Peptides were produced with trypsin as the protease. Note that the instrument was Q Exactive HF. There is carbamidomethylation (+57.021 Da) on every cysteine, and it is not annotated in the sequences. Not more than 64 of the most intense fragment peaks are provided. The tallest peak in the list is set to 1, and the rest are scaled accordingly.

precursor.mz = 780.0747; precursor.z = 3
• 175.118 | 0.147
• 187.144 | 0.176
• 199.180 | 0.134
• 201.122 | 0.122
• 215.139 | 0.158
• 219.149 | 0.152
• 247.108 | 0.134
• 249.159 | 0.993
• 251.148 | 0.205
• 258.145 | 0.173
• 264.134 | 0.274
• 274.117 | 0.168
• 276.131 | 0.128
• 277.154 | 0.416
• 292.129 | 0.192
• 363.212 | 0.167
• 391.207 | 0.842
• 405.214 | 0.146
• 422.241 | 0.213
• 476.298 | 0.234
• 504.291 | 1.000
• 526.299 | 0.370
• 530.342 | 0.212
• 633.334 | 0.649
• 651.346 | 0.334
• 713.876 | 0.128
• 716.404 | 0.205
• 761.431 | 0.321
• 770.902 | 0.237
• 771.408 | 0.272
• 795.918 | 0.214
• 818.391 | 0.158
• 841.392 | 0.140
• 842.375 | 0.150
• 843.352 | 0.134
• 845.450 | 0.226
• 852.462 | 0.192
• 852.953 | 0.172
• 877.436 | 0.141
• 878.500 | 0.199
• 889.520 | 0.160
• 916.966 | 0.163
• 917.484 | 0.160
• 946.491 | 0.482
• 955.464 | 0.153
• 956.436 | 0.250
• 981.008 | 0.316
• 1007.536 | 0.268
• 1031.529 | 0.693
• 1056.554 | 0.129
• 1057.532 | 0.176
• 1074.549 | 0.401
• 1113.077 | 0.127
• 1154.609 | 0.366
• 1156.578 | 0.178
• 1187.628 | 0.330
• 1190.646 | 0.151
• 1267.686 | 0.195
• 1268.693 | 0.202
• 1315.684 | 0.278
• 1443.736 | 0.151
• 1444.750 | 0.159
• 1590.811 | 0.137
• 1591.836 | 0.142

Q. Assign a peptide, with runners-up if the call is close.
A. IYTGAELFQQLQTEADNLRK (prob. 99%)

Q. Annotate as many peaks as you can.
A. {"249.159": "a2", "277.154": "b2", "530.342": "y4", "713.876": "y12-NH3 2+", "716.404": "y6", "795.918": "y13 2+", "845.450": "y7", "852.462": "y14 2+", "877.436": "b8-H2O", "916.966": "y15 2+", "946.491": "y8", "981.008": "y17 2+", "1031.529": "y18 2+", "1056.554": "y9-H2O", "1057.532": "y9-NH3", "1074.549": "y9", "1113.077": "y19 2+", "1187.628": "y10", "1315.684": "y11", "1443.736": "y12", "1444.750": "y12 iso1", "1590.811": "y13"}

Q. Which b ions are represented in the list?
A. b2.

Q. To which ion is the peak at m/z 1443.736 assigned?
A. The peak at m/z 1443.736 is the ion y12, which here means the last 12 residues (QQLQTEADNLRK), charge 1+.

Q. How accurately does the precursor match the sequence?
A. Theory gives m/z 780.0728; the error is then +2.5 ppm.

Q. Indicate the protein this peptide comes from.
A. B3/B4 tRNA-binding domain-containing protein (100122893, A0A7M7G709), residues 377 to 396.